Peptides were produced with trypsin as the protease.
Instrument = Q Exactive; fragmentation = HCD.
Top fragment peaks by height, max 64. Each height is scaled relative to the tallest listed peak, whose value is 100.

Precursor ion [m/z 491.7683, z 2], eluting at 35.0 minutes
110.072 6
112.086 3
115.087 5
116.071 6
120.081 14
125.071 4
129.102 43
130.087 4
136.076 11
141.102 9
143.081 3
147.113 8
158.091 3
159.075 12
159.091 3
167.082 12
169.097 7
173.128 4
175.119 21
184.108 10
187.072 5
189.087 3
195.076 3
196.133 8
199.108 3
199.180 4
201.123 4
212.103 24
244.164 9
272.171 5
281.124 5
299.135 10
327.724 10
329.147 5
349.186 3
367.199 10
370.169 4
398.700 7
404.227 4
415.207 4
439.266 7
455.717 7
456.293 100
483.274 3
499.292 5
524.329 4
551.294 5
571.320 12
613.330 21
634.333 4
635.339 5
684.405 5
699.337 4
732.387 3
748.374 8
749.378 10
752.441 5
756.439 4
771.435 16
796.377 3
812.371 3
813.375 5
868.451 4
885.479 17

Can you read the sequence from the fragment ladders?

A neutral mass of 981.522 Da follows from the precursor at m/z 491.7683 with charge 2+.

y fragments, read from the C-terminus, starting with one water and one proton (19.018):
y1 175.119: +156.101 = R
y? 456.293: +281.174 = a gap, not read here
y? 571.320: +115.027 = D
y? 684.405: +113.085 = L/I
y? 771.435: +87.030 = S
y? 885.479: +114.044 = N
Gap from the last y ion to MH+: 97.05 = P

Series: b; read from: N-terminus; start: a proton (1.007):
b2 212.103: +211.096 = a gap, perhaps N + P
b3 299.135: +87.032 = S

Partial sequence: PNSLD(281.174 Da)R. L = Leu or Ile.

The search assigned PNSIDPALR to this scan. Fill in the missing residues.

The gap of 281.174 is PAL, calculated 281.174.
Its calculated mass is 981.524 Da, and the precursor gives 981.522.

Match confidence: 0.99
Assigned peaks:
456.293 → y4
212.103 → b2
175.119 → y1
885.479 → y8
771.435 → y7
571.320 → y5
299.135 → b3
184.108 → a2
141.102 → int. PA-CO
169.097 → int. PA
439.266 → y4-NH3
281.124 → b3-H2O
684.405 → y6
201.123 → int. SI
173.128 → int. SI-CO
868.451 → y8-NH3
195.076 → b2-NH3
158.091 → y1-NH3
112.086 → immonium R-NH3